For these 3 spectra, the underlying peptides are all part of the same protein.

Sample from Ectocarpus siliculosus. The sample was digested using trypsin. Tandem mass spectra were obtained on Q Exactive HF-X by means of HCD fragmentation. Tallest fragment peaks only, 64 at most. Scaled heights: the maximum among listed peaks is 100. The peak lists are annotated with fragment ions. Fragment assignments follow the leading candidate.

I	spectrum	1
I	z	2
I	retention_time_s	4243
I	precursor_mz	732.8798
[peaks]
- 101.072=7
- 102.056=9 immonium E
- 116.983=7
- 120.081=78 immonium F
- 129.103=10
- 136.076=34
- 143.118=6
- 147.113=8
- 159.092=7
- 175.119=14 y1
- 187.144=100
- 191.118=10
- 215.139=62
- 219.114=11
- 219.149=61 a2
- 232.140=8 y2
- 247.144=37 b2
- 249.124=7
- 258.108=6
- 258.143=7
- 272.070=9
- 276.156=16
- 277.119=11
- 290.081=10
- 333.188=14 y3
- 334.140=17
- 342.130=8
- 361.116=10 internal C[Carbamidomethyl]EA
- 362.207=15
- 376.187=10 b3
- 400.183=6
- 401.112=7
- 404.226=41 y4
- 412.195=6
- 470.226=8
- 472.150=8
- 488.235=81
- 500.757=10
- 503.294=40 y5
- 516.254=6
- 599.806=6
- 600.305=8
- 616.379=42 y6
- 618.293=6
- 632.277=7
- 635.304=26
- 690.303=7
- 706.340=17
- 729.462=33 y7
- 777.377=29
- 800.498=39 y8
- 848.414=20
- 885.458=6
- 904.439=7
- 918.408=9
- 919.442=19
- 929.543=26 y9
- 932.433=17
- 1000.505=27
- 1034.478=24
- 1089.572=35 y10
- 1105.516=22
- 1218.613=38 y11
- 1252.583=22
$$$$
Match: VFEC[Carbamidomethyl]EALLVATGR, very strong
Likely co-fragmented peptide: TLFADAAAAFPDEK (2+, m/z 733.86): 147.11 -> y1 | 215.14 -> b2 | 276.16 -> y2 | 362.21 -> b3 | 488.24 -> y4 | 635.30 -> y5 | 706.34 -> y6 | 777.38 -> y7 | 848.41 -> y8 | 1034.48 -> y10 | 1105.52 -> y11 | 1252.58 -> y12

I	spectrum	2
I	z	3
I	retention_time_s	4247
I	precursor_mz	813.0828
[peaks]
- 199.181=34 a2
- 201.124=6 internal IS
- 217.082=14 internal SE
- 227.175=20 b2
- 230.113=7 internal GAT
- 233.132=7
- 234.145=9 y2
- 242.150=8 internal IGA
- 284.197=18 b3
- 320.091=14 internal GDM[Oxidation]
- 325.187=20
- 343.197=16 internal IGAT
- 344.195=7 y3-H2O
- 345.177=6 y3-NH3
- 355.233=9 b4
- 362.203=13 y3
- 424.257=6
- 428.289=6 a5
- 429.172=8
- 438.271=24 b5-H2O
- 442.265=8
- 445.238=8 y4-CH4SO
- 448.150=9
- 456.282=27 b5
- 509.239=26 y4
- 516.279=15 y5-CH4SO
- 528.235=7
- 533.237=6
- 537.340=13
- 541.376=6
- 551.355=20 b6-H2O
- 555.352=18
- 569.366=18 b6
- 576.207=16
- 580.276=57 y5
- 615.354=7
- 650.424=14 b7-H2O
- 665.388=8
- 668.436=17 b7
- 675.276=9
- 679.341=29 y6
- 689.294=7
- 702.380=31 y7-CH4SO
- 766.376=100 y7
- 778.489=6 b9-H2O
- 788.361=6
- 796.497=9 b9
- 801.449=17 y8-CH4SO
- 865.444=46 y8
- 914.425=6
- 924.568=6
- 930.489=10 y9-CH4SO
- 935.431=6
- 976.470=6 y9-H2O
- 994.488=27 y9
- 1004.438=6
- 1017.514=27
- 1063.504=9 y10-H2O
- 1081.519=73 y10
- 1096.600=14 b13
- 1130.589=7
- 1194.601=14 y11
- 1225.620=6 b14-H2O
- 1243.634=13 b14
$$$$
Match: IIGATIVGAGAGDM[Oxidation]ISEVSVAM[Oxidation]QSK, very strong

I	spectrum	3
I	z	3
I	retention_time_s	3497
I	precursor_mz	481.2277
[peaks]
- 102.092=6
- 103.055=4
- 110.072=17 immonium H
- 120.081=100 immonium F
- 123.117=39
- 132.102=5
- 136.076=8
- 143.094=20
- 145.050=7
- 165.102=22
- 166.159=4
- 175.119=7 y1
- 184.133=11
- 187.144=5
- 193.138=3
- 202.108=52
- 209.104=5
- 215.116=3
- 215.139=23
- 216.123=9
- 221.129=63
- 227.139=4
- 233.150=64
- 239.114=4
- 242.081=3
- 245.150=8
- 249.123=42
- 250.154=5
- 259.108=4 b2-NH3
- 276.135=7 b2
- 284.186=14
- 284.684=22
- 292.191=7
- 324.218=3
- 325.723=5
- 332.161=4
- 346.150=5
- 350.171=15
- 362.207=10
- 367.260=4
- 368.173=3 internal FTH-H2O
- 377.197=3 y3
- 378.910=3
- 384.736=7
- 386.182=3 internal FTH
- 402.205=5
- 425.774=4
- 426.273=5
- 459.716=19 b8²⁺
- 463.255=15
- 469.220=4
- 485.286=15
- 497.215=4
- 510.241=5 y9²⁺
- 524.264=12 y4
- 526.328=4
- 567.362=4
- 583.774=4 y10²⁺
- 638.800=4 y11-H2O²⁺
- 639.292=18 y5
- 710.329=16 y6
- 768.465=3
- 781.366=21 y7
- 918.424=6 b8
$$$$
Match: FQFTHAADFMAR, very strong

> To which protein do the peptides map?
Mercuric reductase A (Esi_0098_0083, D7G9I3).

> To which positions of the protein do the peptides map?
VFECEALLVATGR (179-191), FQFTHAADFMAR (236-247), IIGATIVGAGAGDMISEVSVAMQSK (327-351).

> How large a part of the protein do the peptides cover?
Of 399 residues, they cover 50 (13%).